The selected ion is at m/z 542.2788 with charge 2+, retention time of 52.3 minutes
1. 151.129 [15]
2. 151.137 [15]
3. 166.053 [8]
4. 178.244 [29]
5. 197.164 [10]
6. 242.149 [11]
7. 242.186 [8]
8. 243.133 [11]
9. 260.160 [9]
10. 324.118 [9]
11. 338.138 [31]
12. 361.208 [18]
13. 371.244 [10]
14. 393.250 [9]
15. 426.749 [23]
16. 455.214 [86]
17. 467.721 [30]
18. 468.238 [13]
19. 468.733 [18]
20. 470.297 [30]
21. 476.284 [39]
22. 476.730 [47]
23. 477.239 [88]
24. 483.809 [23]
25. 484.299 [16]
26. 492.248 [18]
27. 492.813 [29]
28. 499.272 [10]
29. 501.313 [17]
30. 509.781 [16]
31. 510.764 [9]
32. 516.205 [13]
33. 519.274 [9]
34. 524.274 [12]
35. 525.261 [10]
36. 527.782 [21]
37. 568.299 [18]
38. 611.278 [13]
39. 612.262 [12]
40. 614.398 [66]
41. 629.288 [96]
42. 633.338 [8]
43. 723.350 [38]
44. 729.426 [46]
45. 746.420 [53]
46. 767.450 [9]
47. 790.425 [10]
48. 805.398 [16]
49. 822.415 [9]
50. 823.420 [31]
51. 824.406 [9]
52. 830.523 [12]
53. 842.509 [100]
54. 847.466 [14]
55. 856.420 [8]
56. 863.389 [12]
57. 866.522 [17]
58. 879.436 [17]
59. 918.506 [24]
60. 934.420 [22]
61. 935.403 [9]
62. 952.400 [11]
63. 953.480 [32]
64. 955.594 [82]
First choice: FRTDLITAM(+15.99) (90%)
Mods: oxidation on M9
Molecular formula: C47H78N12O15S
Monoisotopic mass: 1082.5430 Da
Intensity explained: 9%
Bond coverage: 4 of 8
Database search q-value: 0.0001
Precursor neutral mass: 1082.543 Da
Explained peaks: y1 (166.053), y3 (338.138), b5 (633.338), b6 (746.420), b7 (847.466), b8 (918.506)

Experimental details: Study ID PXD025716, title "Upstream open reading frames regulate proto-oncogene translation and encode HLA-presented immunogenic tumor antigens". The sample was taken from Homo sapiens. The workflow contained no protease digestion step. Fragmented using CID.